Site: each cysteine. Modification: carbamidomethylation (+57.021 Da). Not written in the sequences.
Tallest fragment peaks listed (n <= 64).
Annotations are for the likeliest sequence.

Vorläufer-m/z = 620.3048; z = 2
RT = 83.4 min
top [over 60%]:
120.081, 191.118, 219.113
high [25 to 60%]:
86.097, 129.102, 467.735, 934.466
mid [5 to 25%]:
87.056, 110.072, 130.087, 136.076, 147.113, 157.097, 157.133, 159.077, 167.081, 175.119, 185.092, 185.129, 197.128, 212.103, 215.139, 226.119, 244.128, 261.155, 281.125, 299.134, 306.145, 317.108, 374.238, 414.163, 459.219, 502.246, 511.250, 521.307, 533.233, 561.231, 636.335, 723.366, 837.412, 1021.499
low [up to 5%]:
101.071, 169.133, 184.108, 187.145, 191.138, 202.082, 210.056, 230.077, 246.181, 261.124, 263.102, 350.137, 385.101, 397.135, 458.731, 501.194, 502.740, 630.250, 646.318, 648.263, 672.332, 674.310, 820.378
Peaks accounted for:
* 86.097 = imm L/I
* 87.056 = imm N
* 120.081 = imm F
* 129.102 = y1-H2O
* 130.087 = y1-NH3
* 147.113 = y1
* 157.097 = int SP-CO
* 159.077 = int AS
* 167.081 = int SP-H2O
* 184.108 = int PN-CO
* 185.092 = int SP
* 191.118 = a2
* 202.082 = int NS
* 212.103 = int PN
* 219.113 = b2
* 244.128 = y2-NH3
* 261.155 = y2
* 263.102 = int DF
* 281.125 = int SPN-H2O
* 299.134 = int SPN
* 306.145 = b3
* 317.108 = int NSD
* 350.137 = int SDF
* 374.238 = y3
* 414.163 = int PNSD
* 458.731 = y8-H2O^2
* 459.219 = y8-NH3^2
* 467.735 = y8^2
* 502.246 = y9-H2O^2
* 502.740 = y9-NH3^2
* 511.250 = y9^2
* 521.307 = y4
* 561.231 = int PNSDF
* 636.335 = y5
* 674.310 = int PNSDFL
* 723.366 = y6
* 820.378 = y7-NH3
* 837.412 = y7
* 934.466 = y8
* 1021.499 = y9
Top hit: FASPNSDFLNK [0.99]
Molecular formula: C56H82N14O18; Mass error: +1.5 ppm; Share of listed intensity explained: 84%; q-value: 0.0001; Protein match: Stromal interaction molecule 1 (stim-1, G5EF60); Residues: 148-158; Organism: Caenorhabditis elegans; Measured neutral mass: 1238.595 Da

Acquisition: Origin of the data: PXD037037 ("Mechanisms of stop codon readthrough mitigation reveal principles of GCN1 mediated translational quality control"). The study's record names Caenorhabditis elegans and Homo sapiens. The proteins had been digested by trypsin. The instrument was Q Exactive HF, and the fragmentation method was HCD.